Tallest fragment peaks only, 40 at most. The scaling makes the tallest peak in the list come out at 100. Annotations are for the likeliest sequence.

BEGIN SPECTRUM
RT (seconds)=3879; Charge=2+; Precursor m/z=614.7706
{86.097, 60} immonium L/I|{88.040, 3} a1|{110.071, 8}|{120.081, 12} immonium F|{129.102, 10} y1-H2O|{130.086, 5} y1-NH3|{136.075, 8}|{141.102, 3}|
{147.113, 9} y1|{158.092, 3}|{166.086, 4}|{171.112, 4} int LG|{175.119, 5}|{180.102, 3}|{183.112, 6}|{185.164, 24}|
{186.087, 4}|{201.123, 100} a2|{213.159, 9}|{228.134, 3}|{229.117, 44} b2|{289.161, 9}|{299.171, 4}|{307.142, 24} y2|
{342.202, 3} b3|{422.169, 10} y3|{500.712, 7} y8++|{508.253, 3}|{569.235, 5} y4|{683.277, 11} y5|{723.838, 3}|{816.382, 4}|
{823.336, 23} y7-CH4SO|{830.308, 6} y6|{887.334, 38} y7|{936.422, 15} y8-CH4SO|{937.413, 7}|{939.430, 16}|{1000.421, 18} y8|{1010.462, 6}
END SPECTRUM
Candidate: DILGM[Oxidation]NFDC[Carbamidomethyl]K - 99%
PTMs: oxidation on M5 and carbamidomethylation on C9
Molecular formula: C51H81N13O18S2
Precursor mass error: +0.2 ppm
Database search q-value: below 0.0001
Measured neutral mass: 1227.527 Da
Residues whose order the peaks leave open: D1-I2

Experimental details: The analysed material came from Nasonia vitripennis. Digestion of the proteins employed trypsin. The experiment used Q Exactive HF as its mass spectrometer.